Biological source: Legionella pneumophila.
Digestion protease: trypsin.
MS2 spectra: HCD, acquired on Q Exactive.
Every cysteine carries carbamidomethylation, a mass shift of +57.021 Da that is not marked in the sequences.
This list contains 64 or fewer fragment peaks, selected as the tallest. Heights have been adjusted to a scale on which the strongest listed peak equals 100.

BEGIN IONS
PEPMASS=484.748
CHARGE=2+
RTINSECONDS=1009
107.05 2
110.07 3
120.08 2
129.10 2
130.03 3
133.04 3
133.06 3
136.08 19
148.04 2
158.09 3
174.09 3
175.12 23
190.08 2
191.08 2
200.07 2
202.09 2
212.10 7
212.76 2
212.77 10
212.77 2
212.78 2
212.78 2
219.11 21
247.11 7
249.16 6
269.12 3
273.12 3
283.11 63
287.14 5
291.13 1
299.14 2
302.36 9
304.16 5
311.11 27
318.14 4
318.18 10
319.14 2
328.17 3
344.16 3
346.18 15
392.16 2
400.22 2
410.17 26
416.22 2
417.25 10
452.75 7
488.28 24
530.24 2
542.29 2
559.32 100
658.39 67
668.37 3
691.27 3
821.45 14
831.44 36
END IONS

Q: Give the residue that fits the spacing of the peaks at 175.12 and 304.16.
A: The difference is 129.04, which corresponds to glutamate (E), residue mass 129.04.

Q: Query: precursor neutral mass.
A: Neutral mass = 2 × (m/z − 1.00728) = 967.481 Da.

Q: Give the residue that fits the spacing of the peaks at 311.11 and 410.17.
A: It works out to 99.06, which fits valine (V) (residue mass 99.07).

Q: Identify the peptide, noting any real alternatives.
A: M[Oxidation]YVAAIER [99%]

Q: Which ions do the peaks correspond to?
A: 175.12 = y1 +R; 304.16 = y2 +E; 417.25 = y3 +I; 488.28 = y4 +A; 559.32 = y5 +A; 658.39 = y6 +V; 821.45 = y7 +Y; 311.11 = b2 +M[Oxidation]Y; 410.17 = b3 +V; 158.09 = y1-NH3; 287.14 = y2-NH3; 400.22 = y3-NH3; 542.29 = y5-NH3; 247.11 = b2-CH4SO; 346.18 = b3-CH4SO; 392.16 = b3-H2O; 283.11 = a2; 452.75 = parent-CH4SO++; 136.08 = Y immonium